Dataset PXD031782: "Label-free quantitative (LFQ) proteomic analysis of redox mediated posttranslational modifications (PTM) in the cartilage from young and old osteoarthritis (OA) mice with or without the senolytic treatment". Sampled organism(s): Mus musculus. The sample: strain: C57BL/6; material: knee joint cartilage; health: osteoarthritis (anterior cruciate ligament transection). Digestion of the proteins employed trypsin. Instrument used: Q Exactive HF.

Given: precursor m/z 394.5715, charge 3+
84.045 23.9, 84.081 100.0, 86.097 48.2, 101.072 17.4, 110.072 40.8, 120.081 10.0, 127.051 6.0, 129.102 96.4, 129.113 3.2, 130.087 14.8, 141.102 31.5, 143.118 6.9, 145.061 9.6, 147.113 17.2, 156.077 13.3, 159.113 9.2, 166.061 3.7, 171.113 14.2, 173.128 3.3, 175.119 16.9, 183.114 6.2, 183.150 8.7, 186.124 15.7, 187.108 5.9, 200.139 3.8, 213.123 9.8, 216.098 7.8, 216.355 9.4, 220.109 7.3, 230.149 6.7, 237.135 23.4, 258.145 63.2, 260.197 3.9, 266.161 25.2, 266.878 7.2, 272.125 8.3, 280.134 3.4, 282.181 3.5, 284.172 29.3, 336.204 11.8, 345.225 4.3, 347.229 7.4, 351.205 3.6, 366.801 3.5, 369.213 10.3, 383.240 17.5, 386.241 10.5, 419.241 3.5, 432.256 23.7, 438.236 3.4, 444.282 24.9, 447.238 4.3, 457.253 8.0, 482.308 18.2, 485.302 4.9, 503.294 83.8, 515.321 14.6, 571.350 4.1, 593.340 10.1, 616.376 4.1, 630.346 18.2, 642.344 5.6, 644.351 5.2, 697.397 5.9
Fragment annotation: [(84.045, "Imm-Q-NH3"), (84.081, "Imm-K-NH3"), (86.097, "Imm-L/I"), (101.072, "Imm-Q"), (110.072, "Imm-H"), (129.102, "y1-H2O"), (130.087, "y1-NH3"), (141.102, "b2-H2O^2+"), (147.113, "y1"), (186.124, "b1"), (266.161, "y2-H2O"), (282.181, "b2-NH3"), (284.172, "y2"), (336.204, "VVH internal"), (369.213, "b3-NH3"), (383.240, "y3"), (386.241, "b3"), (482.308, "y4"), (485.302, "b4"), (593.340, "y5-NH3"), (697.397, "y6")]
Likeliest peptide: [Carbamidomethyl]-KLSVSQVVHK [80%] / K[Carbamidomethyl]LSVSQVVHK [5%]
Protein: Serine protease inhibitor A3K (Serpina3k, P07759); Residues: 351-360; Organism: Mus musculus; Measured neutral mass: 1180.693 Da